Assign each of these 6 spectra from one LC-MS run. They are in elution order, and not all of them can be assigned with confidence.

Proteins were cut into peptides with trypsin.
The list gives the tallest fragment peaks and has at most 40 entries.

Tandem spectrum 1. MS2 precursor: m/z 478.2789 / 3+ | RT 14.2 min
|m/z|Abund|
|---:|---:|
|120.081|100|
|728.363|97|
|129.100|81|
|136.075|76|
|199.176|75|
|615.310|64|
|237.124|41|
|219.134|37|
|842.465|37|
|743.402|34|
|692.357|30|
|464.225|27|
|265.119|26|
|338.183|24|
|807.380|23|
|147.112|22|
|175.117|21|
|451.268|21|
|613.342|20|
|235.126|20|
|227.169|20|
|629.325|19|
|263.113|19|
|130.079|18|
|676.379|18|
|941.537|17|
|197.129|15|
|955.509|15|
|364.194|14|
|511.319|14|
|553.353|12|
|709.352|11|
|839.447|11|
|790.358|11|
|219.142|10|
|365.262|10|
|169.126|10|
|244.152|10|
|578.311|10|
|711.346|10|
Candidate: LLTYVVKPGEANK as its M+1 isotope
Match confidence: 0.90
Competing matches: n/a
PTMs: none; Molecular formula: C66H110N16O19; Share of listed intensity explained: 29%
Fragment ions: 129.100 y1-H2O | 136.075 Y immonium | 615.310 y6 | 842.465 y8 | 743.402 y7 | 147.112 y1 | 941.537 y9

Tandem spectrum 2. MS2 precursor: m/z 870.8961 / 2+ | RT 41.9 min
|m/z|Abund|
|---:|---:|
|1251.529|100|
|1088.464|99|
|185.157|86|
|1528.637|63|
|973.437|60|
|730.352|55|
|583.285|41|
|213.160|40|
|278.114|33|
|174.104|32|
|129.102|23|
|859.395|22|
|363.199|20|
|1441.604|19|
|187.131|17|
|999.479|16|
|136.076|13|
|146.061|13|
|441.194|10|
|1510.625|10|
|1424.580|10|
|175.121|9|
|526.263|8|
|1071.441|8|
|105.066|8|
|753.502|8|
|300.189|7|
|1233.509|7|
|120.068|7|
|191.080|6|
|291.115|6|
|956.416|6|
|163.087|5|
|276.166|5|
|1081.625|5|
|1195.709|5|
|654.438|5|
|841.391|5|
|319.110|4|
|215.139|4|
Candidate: LVSW(+3.99)YDNEFGYSTR
Match confidence: 0.90
Competing matches: n/a
PTMs: oxidation to kynurenine on W4; Molecular formula: C79H109N19O26; Share of listed intensity explained: 71%
Fragment ions: 1251.529 y10 | 1088.464 y9 | 1528.637 y12 | 973.437 y8 | 730.352 y6 | 583.285 y5 | 213.160 b2 | 278.114 int(SW(+3.99)) | 859.395 y7 | 363.199 y3 | 1441.604 y11 | 136.076 Y immonium | 1510.625 y12-H2O | 1424.580 y11-NH3 | 175.121 y1 | 526.263 y4 | 1071.441 y9-NH3 | 300.189 b3 | 1233.509 y10-H2O | 956.416 y8-NH3 | 276.166 y2 | 841.391 y7-H2O

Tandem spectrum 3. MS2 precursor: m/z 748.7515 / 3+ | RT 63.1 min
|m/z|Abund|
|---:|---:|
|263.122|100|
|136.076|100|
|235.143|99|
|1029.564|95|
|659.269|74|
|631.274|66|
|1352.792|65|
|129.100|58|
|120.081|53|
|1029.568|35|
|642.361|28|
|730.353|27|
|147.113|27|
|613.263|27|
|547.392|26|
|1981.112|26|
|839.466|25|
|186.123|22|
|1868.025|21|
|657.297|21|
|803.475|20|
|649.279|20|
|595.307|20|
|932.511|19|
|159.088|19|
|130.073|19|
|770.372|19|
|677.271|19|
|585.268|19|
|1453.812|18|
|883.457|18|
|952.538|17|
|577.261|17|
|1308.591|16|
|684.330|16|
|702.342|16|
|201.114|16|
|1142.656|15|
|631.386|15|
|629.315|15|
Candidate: YVLNSEGKPILPEGMLELIK as its M+1 isotope
Match confidence: 0.90
Competing matches: n/a
PTMs: none; Molecular formula: C103H171N23O30S; Share of listed intensity explained: 38%
Fragment ions: 136.076 Y immonium | 235.143 a2 | 1029.564 y9 | 1352.792 y12 | 147.113 y1 | 1981.112 y18 | 1868.025 y17 | 657.297 int(PEGMLE) | 803.475 y7 | 932.511 y8 | 1142.656 y10

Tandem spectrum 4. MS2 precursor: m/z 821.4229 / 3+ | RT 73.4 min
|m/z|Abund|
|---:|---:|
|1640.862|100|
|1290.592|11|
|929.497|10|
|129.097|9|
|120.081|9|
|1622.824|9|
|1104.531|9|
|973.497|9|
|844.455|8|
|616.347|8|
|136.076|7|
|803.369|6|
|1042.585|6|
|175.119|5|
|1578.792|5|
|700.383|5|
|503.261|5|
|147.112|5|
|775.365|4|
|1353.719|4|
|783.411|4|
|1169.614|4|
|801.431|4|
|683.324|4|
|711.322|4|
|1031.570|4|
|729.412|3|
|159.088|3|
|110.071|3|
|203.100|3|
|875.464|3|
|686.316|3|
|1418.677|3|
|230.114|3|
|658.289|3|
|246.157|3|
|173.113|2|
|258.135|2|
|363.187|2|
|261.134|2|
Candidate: KLETDITQIQGEMEDILQEAR as its M+2 isotope
Match confidence: 0.45
Competing matches: KLETDITQIQGEMEDIIQEAR as its M+2 isotope (0.45)
I/L variants: identical fragment masses.
Fragment ions, assuming the first: 1290.592 y11 | 929.497 b8 | 1104.531 y9 | 973.497 y8 | 844.455 y7 | 616.347 y5 | 1042.585 b9 | 175.119 y1 | 700.383 b6 | 503.261 y4 | 783.411 b7-H2O | 801.431 b7 | 729.412 y6 | 1418.677 y12 | 246.157 y2

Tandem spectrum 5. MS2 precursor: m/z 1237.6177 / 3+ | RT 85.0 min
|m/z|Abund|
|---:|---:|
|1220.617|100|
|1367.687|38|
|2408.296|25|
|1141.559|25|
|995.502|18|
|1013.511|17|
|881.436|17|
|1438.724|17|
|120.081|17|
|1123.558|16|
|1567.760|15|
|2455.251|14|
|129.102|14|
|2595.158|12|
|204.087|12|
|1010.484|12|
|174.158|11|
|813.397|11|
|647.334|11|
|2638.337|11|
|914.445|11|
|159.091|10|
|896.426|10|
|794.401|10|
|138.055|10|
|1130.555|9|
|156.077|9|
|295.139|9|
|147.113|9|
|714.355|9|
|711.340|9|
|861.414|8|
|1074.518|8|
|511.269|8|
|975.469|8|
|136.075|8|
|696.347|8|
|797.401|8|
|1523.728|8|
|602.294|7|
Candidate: FFVSGGFATVQPDSTLSITSVEAFPLESFSAENVK as its M+2 isotope
Match confidence: 0.90
Competing matches: n/a
PTMs: none; Molecular formula: C170H254N38O55; Share of listed intensity explained: 68%
Fragment ions: 1220.617 y11 | 1367.687 y12 | 1141.559 b11 | 995.502 b10-H2O | 1013.511 b10 | 881.436 y8 | 1438.724 y13 | 120.081 F immonium | 1123.558 y10 | 1567.760 y14 | 129.102 y1-H2O | 1010.484 y9 | 813.397 b8 | 647.334 y6 | 914.445 b9 | 896.426 b9-H2O | 794.401 y7 | 295.139 b2 | 147.113 y1 | 711.340 y13-NH3++ | 1523.728 b15-H2O | 602.294 y11-NH3++

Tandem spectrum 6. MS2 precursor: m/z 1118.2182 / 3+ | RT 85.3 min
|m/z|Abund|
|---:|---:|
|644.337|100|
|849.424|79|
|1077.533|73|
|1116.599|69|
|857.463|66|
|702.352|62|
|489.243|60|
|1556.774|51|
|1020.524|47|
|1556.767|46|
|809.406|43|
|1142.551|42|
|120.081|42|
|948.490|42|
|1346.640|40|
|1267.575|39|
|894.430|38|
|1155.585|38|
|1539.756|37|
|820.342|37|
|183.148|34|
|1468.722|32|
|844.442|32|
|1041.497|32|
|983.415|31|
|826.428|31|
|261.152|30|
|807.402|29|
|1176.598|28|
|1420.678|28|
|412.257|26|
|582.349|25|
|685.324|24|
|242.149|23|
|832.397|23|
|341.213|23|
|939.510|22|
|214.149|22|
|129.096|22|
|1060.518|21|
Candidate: DFM(+15.99)VEQELLNTKDTLPLGFTFSYPASQNK as its M+3 isotope
Match confidence: 0.85
Competing matches: n/a
PTMs: oxidation on M3; Molecular formula: C151H229N35O49S; Share of listed intensity explained: 30%
Fragment ions: 644.337 y6 | 1556.774 y14 | 1142.551 y10 | 120.081 F immonium | 1346.640 y12 | 894.430 y8 | 1539.756 y14-NH3 | 1041.497 y9 | 826.428 y15-H2O++ | 261.152 y2 | 807.402 y7